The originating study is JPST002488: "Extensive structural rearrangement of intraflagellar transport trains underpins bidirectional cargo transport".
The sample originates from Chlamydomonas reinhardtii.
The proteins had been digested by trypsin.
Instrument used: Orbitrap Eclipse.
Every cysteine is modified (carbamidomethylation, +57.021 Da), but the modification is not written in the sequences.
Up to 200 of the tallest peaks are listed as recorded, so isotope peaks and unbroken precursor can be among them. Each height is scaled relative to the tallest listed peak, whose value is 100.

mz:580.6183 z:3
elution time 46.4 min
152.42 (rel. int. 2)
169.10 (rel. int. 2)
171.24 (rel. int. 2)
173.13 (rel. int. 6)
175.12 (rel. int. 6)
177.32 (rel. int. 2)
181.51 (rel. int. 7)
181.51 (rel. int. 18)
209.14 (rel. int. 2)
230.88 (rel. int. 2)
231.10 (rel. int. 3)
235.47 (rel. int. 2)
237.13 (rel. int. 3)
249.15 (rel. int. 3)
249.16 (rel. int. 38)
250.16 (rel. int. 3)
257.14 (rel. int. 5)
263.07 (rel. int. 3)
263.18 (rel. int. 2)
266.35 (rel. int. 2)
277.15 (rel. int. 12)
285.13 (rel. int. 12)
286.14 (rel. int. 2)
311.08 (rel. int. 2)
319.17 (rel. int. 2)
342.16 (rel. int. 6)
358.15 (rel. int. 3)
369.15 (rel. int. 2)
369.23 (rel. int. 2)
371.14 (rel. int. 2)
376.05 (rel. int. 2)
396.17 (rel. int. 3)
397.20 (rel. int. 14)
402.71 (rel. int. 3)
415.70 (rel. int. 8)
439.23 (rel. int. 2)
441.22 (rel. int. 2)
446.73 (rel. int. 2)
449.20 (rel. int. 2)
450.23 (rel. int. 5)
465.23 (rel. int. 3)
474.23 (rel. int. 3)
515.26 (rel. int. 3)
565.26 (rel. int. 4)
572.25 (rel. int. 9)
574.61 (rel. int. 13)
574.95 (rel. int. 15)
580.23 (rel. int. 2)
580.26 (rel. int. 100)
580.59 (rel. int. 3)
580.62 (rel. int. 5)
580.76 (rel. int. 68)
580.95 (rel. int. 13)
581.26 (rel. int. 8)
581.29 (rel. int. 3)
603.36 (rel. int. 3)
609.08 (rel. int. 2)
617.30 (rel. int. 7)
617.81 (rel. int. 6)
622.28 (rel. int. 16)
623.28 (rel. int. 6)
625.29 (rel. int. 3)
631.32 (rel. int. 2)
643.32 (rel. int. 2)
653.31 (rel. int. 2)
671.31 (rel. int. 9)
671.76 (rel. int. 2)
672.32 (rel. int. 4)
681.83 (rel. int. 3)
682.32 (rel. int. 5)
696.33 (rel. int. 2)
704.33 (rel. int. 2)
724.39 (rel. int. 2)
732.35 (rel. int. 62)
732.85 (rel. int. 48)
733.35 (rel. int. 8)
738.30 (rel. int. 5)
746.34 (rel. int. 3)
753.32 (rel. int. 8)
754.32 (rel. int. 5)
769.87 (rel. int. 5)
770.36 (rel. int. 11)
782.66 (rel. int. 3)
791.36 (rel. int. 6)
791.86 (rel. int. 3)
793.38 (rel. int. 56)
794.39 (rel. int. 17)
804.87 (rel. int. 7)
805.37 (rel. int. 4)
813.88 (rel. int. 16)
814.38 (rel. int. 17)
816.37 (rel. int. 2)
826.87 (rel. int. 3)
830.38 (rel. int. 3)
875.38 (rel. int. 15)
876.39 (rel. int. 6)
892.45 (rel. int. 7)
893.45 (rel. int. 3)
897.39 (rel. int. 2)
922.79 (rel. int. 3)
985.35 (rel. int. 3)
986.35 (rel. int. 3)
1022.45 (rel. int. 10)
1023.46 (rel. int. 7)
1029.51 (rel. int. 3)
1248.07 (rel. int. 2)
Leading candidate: LYTEGFHVPAGETYR - firm
Mods: none
Calculated monoisotopic mass: 1738.8315 Da
Precursor mass error: +0.9 ppm
Bonds covered: 11 of 14
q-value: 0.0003
Protein match: NADH dehydrogenase subunit 7 (CHLRE_09g405850v5, Q6V9A8)
Protein positions: 388-402
Species: Chlamydomonas reinhardtii
Measured neutral mass: 1738.833 Da
Stretches of unproven order: G5-F6, G11-E12, T13-Y14
Annotated peaks:
169.10 PA internal
175.12 y1
209.14 HV-CO internal
231.10 TE internal
237.13 HV internal
249.16 a2
250.16 a2 isotope
257.14 FH-CO internal
277.15 b2
285.13 FH internal
286.14 FH internal isotope
342.16 GFH internal
397.20 y7++
415.70 b7-H2O++
439.23 y3
441.22 GFHV internal
446.73 y8++
465.23 b8-H2O++
474.23 b8++
515.26 y9++
574.61 prec-H2O+++
574.95 prec-H2O+++ isotope
580.62 prec+++
617.30 y11++
617.81 y11++ isotope
625.29 y5
681.83 y12++
696.33 y6
732.35 y13++
732.85 y13++ isotope
733.35 y13++ 2nd isotope
793.38 y7
794.39 y7 isotope
804.87 y14-H2O++
805.37 y14-H2O++ isotope
813.88 y14++
814.38 y14++ isotope
830.38 b7-H2O
892.45 y8
893.45 y8 isotope
1029.51 y9
Probably co-isolated: DM(ox)GYHFSMMGDSTSR, 3+, precursor 579.89. Ions: b2 263.07, y4 450.23, y5 565.26, y6 622.28, y7 753.32, b8 985.35